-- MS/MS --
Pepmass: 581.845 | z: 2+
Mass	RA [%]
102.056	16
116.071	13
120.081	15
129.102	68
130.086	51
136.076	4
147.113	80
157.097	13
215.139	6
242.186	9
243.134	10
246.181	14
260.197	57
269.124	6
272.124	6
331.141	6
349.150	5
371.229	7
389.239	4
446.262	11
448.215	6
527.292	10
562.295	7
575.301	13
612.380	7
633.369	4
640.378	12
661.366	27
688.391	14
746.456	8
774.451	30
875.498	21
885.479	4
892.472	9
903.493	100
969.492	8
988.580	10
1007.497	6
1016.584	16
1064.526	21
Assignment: ERYIVLELK
Estimated confidence: 99%
Mods: none; Elemental formula: C54H91N13O15; Calculated monoisotopic mass: 1161.6758 Da; Intensity explained: 74%; Bond coverage: 5 of 8; Species: Bacillus subtilis; Order not shown by the fragments: E1-I4
Explained peaks: b7 903.493, y1 147.113, y1-H2O 129.102, y2 260.197, y1-NH3 130.086, b6 774.451, b5 661.366, a7 875.498, b8 1016.584, a1 102.056, a8 988.580, int. LE 243.134, y2-H2O 242.186, a6 746.456, y3-H2O 371.229, b4 562.295, b2-NH3 269.124, int. LE-CO 215.139, b7-H2O 885.479, a5 633.369, immonium Y 136.076, y3 389.239

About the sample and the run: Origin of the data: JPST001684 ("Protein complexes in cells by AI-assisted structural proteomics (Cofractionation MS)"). Source organism: Bacillus subtilis subsp. subtilis str. 168. The sample: strain: 168. Digested with trypsin. MS/MS acquired on Q Exactive.